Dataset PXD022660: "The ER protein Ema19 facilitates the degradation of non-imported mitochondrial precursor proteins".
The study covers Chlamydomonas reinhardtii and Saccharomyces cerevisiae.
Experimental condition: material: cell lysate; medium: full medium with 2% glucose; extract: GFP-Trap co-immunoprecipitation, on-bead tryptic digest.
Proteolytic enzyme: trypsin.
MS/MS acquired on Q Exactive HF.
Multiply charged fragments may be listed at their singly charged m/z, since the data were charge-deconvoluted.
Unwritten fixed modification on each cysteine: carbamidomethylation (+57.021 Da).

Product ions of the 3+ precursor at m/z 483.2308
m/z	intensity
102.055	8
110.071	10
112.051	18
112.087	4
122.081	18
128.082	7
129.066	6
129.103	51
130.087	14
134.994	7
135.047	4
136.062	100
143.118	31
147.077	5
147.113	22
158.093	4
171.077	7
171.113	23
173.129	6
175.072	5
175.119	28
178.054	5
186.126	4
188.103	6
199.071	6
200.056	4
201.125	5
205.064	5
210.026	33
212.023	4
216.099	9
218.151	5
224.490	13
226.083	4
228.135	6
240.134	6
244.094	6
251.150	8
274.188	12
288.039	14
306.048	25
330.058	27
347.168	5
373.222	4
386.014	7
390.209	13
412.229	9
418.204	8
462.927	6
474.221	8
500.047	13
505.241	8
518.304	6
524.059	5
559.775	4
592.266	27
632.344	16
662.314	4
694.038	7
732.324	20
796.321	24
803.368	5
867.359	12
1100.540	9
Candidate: NTNEDEINKSQR (confidence 90%)
Modified residues: none | Bonds covered: 7 of 11 | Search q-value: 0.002 | From protein: Uncharacterized protein YKL023W (YKL023W, P36103) | Position in protein: 215-226 | Neutral mass: 1446.671 Da
Explained peaks:
m/z 175.119: y1
m/z 632.344: y5
m/z 390.209: y3
m/z 1100.540: y9-H2O
m/z 216.099: b2
m/z 102.055: imm. E
m/z 188.103: a2
m/z 199.071: b2-NH3
m/z 518.304: y4
m/z 559.775: y9(2+)
m/z 158.093: y1-NH3
m/z 112.087: imm. R-NH3
m/z 373.222: y6(2+)